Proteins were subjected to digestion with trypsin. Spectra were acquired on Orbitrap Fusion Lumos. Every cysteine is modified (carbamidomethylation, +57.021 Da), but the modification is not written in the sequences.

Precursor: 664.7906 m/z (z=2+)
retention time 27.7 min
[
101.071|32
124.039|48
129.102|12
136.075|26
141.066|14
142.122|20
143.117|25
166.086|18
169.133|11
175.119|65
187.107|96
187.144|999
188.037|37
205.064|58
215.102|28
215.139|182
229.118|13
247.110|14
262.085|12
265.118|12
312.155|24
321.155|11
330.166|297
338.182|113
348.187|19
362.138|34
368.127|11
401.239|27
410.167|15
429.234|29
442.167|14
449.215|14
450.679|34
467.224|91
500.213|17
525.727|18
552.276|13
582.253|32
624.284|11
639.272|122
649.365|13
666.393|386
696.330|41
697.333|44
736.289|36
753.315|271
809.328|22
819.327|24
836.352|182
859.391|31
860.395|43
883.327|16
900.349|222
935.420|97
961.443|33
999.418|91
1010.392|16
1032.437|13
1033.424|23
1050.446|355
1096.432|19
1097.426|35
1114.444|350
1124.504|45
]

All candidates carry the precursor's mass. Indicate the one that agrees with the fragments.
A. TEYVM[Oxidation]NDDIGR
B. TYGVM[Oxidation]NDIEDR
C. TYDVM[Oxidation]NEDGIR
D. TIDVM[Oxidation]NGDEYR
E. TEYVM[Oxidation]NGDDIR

Choose D, TIDVM[Oxidation]NGDEYR.

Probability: 0.99
Peak annotations: 187.14 -> a2, 1050.45 -> y9-CH4SO, 1114.44 -> y9, 330.17 -> b3, 753.32 -> y6, 900.35 -> y7, 215.14 -> b2, 836.35 -> y7-CH4SO, 639.27 -> y5, 338.18 -> y2, 935.42 -> y8-CH4SO, 187.11 -> int. DV-CO, 999.42 -> y8, 467.22 -> y3, 175.12 -> y1, 736.29 -> y6-NH3, 1097.43 -> y9-NH3, 362.14 -> int. DVM[Oxidation], 450.68 -> y7^2, 582.25 -> y4, 429.23 -> b4, 215.10 -> int. DV, 401.24 -> a4, 136.08 -> imm. Y, 312.16 -> b3-H2O, 1096.43 -> y9-H2O, 500.21 -> y8^2, 883.33 -> y7-NH3, 449.22 -> y3-H2O, 247.11 -> int. VM[Oxidation], 442.17 -> y7-NH3^2, 229.12 -> int. ID, 262.09 -> int. M[Oxidation]N, 321.16 -> y2-NH3
Further peaks fit a co-eluting peptide: GM[Oxidation]YTYGSGFNSK (2+), giving 205.06 -> b2, 348.19 -> y3, 368.13 -> b3, 552.28 -> y5, 696.33 -> y7, 859.39 -> y8